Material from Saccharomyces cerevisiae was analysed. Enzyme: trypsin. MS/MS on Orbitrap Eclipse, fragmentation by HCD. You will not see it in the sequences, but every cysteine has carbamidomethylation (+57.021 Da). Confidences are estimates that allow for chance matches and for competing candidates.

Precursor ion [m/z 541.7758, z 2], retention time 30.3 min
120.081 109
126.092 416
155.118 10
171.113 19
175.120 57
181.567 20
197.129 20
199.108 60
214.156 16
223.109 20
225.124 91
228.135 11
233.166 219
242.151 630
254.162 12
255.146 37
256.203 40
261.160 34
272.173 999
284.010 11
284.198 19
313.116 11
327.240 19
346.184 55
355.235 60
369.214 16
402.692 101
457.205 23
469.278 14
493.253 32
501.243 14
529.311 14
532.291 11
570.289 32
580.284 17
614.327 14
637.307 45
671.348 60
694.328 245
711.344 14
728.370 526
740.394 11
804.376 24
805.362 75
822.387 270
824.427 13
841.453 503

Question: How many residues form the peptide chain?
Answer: It contains 10 residues.

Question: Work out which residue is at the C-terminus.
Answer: Arginine, R.

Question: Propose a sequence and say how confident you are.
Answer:
  FIQGGSFGNR (confidence 99%)

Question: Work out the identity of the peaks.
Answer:
120.081: imm F
175.120: y1
233.166: a2
261.160: b2
346.184: y3
402.692: y8-H2O²⁺
493.253: y4
580.284: y5
637.307: y6
694.328: y7
804.376: y8-H2O
805.362: y8-NH3
822.387: y8

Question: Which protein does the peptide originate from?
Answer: Large ribosomal subunit protein uL30A (RPL7A, P05737), residues 223 to 232; it is shared, with other genes numbering 1.

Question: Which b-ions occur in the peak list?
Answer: b2.

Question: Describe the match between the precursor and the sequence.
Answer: By calculation the m/z is 541.7725, which means an error of +6.0 ppm.